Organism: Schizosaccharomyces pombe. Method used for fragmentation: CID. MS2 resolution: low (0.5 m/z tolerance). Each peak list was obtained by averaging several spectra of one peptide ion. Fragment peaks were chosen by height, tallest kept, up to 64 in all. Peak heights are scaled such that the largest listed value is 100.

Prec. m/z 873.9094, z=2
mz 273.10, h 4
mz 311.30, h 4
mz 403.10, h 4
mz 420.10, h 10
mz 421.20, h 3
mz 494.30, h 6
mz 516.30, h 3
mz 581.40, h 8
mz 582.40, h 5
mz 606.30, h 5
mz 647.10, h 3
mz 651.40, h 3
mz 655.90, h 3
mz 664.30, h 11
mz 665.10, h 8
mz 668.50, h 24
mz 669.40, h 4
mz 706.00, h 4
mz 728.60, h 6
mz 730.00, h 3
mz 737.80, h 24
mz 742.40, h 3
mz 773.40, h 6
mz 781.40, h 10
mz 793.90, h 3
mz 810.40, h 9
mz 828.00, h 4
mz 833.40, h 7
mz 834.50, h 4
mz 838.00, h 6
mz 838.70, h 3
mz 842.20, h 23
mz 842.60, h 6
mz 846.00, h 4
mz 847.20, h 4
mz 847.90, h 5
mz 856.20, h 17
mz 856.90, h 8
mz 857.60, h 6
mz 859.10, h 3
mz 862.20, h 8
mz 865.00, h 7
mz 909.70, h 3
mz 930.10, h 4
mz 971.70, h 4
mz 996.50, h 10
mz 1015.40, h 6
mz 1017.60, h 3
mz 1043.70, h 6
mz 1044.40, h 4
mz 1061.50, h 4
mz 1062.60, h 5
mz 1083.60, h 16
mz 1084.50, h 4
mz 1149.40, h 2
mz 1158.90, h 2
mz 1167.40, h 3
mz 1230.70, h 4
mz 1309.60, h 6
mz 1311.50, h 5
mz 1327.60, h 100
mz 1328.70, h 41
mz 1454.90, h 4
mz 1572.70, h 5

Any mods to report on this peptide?
Yes, report oxidation on M4.

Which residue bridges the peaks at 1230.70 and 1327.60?
The separation is 96.90, consistent with proline (P) at residue mass 97.05.

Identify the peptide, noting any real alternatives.
SNAM[Oxidation]PFSNTLSSFATR (confident, 99%)

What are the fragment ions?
{"y4": 494.30, "y5": 581.40, "y6": 668.50, "y7": 781.40, "y9": 996.50, "y10": 1083.60, "y11": 1230.70, "y12": 1327.60, "y13^2": 737.80, "y14^2": 773.40, "b3": 273.10, "b4": 420.10, "b6": 664.30, "b15": 1572.70, "y6-17": 651.40, "y12-18": 1309.60, "b4-17": 403.10, "b8-18": 847.20, "b10-18": 1061.50, "b10-17": 1062.60, "b11-17": 1149.40, "parent-18^2": 865.00, "b4 13C": 421.20, "y6 13C": 669.40, "y10 13C": 1084.50, "y12 13C": 1328.70}